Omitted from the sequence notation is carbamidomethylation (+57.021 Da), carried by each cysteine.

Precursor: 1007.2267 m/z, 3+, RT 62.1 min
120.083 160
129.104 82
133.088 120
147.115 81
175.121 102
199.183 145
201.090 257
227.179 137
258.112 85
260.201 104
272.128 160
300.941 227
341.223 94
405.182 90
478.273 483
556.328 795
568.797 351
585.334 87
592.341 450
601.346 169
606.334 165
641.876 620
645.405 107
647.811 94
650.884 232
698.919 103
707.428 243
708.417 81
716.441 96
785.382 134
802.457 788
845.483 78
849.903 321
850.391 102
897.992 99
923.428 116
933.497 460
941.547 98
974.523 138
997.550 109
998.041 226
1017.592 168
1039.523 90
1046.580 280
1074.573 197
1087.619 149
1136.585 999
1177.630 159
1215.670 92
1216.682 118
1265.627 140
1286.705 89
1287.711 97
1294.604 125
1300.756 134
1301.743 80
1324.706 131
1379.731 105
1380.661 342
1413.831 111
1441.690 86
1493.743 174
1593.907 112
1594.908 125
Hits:
  LGVAQAILHNPSVLILDEPTN(-17.03)GLDPQGVR, unlikely, 35%
Assigned peaks:
175.12  y1
556.33  y5
1039.52  y10
1136.59  y11
568.80  y11++
1265.63  y12
1380.66  y13
1493.74  y14
341.22  b4
1017.59  b10
601.35  b12++
1300.76  b13
650.88  b13++
1413.83  b14
707.43  b14++
592.34  b12-H2O++
641.88  b13-H2O++
199.18  internal IL-CO
227.18  internal IL

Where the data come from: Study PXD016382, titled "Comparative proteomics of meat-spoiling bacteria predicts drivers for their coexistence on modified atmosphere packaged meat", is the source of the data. Sample details: material: bacterial cells; medium: meat simulation medium; time: exponential growth phase. Protein digestion was performed with trypsin. Instrument: Q Exactive HF-X (fragmentation by HCD).